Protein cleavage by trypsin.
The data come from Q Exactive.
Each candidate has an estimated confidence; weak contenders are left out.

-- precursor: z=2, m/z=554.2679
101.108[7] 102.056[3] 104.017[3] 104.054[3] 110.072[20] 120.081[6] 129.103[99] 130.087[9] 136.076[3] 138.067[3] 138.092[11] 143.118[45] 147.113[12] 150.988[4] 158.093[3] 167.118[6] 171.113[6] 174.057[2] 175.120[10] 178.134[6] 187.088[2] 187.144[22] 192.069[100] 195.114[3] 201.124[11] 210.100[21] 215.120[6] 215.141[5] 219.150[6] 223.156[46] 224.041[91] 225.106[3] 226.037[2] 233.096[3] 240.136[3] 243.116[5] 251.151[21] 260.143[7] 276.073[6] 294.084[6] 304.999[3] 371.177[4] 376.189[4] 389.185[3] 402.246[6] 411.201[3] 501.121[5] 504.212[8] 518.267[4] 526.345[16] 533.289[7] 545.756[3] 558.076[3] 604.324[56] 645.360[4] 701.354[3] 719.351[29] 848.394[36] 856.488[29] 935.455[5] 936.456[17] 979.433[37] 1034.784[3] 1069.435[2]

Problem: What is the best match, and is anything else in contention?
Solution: KMEN(+0.98)AMGLGR (99%)

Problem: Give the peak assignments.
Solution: y1 at 175.12; y4 at 402.25; y5 at 533.29; y6 at 604.32; y7 at 719.35; y8 at 848.39; y9 at 979.43; b2 at 260.14; b3 at 389.19; b4 at 504.21; y1-17 at 158.09; b2-17 at 243.12; b3-18 at 371.18; a1 at 101.11; precursor-17(2+) at 545.76; imm(E) at 102.06; imm(M) at 104.05

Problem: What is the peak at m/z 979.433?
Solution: The peak at m/z 979.433 comes from y9, that is, the last 9 residues (MENAMGLGR), charge 1+.

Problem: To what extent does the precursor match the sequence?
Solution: m/z (calc) = 554.2679; error = 0.0 ppm.

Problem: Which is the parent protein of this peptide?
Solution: Tryptophan--tRNA ligase (trpS, P21656), residues 318 to 327.

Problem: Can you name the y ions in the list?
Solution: y1, y4, y5, y6, y7, y8 and y9.